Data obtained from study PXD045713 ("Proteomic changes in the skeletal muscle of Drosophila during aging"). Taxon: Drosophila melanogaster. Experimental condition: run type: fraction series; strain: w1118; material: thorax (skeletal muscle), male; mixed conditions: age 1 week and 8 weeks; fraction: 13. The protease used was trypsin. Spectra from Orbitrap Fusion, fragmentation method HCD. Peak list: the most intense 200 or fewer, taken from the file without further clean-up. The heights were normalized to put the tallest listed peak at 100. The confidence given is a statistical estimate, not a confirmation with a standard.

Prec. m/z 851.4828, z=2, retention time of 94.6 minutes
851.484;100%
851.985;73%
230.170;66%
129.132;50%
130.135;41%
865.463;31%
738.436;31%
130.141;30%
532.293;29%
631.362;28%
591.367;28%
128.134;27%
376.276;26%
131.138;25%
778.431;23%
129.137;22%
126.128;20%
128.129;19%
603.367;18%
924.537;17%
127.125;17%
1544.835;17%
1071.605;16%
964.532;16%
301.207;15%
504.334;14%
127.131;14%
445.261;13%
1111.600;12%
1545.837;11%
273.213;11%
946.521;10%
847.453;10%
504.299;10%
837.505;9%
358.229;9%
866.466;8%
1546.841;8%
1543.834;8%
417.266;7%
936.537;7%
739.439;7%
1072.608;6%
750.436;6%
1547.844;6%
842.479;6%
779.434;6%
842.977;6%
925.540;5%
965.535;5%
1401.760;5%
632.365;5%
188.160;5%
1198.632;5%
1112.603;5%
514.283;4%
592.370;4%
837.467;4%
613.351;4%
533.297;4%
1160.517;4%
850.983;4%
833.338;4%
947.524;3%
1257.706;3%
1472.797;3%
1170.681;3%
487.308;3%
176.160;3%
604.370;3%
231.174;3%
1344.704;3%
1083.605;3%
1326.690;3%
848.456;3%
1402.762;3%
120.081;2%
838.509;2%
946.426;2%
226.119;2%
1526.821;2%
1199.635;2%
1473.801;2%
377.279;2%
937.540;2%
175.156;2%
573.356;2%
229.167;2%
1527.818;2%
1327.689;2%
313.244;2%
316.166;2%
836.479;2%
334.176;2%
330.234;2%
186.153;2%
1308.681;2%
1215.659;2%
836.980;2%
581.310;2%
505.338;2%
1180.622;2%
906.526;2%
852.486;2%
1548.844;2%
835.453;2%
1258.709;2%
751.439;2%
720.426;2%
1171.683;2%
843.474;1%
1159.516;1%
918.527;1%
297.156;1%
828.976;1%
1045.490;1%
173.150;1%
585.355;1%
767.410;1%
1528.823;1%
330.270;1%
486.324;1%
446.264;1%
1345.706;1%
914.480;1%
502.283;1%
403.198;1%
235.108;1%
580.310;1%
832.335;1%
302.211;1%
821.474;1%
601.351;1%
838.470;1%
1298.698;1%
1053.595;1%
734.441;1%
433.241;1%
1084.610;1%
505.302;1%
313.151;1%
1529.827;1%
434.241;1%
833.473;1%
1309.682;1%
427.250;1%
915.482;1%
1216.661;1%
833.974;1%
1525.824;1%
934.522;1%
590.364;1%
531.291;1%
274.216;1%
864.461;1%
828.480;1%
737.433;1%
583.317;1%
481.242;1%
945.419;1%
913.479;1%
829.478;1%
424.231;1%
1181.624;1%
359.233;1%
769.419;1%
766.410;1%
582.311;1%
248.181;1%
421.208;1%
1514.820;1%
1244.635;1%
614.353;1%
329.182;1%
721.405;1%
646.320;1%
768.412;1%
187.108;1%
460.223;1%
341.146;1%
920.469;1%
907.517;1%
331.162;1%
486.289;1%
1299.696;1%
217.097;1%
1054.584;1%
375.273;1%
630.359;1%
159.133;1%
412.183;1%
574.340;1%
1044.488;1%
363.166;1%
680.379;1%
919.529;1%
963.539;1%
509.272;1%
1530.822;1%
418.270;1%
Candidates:
#1 [TMT6plex]-AGSSVFSVFSQK[TMT6plex], confident
Chemical formula: C72[13C]8H126N16[15N]2O22
Monoisotopic mass: 1700.9503 Da
Precursor mass error: +0.4 ppm
Backbone bonds with an ion: 11 of 11
Measured neutral mass: 1700.951 Da
Ions assigned: y1+ at 376.28; y2+ at 504.33; y3+ at 591.37; y4+ at 738.44; y5+ at 837.51; y6+ at 924.54; y7+ at 1071.61; y8+ at 1170.68; y9+ at 1257.71; y11+ at 1401.76; b1+ at 301.21; b2+ at 358.23; b3+ at 445.26; b4+ at 532.29; b5+ at 631.36; b6+ at 778.43; b7+ at 865.46; b8+ at 964.53; b9+ at 1111.60; b10+ at 1198.63; b11+ at 1326.69; y2-H2O+ at 486.32; y2-NH3+ at 487.31; y3-H2O+ at 573.36; y3-NH3+ at 574.34; y4-H2O+ at 720.43; y4-NH3+ at 721.41; y6-H2O+ at 906.53; y6-NH3+ at 907.52; y7-H2O+ at 1053.60; y7-NH3+ at 1054.58; b3-H2O+ at 427.25; b4-H2O+ at 514.28; b5-H2O+ at 613.35; b7-H2O+ at 847.45; b8-H2O+ at 946.52; b10-H2O+ at 1180.62; b11-H2O+ at 1308.68; a1+ at 273.21; a2+ at 330.23; a3+ at 417.27; a4+ at 504.30; a5+ at 603.37; a6+ at 750.44; a7+ at 837.47; a8+ at 936.54; a9+ at 1083.61; a11+ at 1298.70; parent-H2O++ at 842.48; parent++ at 851.48; int SV at 187.11; int FS-H2O at 217.10; int FS at 235.11; int SVF-H2O at 316.17; int GSSV at 331.16; int SVF at 334.18; int FSQ at 363.17; int SSVF at 421.21; int FSVF at 481.24; Imm-F at 120.08; intact tag at 230.17; reporter at 126.13; reporter at 127.13; reporter at 127.13; reporter at 128.13; reporter at 128.13; reporter at 129.13; reporter at 129.14; reporter at 130.14; reporter at 130.14; reporter at 131.14; intact tag 13C at 231.17; a1+ 13C at 274.22; b1+ 13C at 302.21; b2+ 13C at 359.23; y1+ 13C at 377.28; a3+ 13C at 418.27; b3+ 13C at 446.26; a4+ 13C at 505.30; y2+ 13C at 505.34; b4+ 13C at 533.30; y3+ 13C at 592.37; a5+ 13C at 604.37; b5-H2O+ 13C at 614.35; b5+ 13C at 632.37; y4+ 13C at 739.44; a6+ 13C at 751.44; b6+ 13C at 779.43; a7+ 13C at 838.47; y5+ 13C at 838.51; parent-H2O++ 13C at 842.98; parent-H2O++ 13C2 at 843.47; b7-H2O+ 13C at 848.46; parent++ 13C at 851.99; parent++ 13C2 at 852.49; b7+ 13C at 866.47; y6+ 13C at 925.54; a8+ 13C at 937.54; b8-H2O+ 13C at 947.52; b8+ 13C at 965.54; y7+ 13C at 1072.61; a9+ 13C at 1084.61; b9+ 13C at 1112.60; y8+ 13C at 1171.68; b10-H2O+ 13C at 1181.62; b10+ 13C at 1199.64; y9+ 13C at 1258.71; a11+ 13C at 1299.70; b11-H2O+ 13C at 1309.68; b11+ 13C at 1327.69; y11+ 13C at 1402.76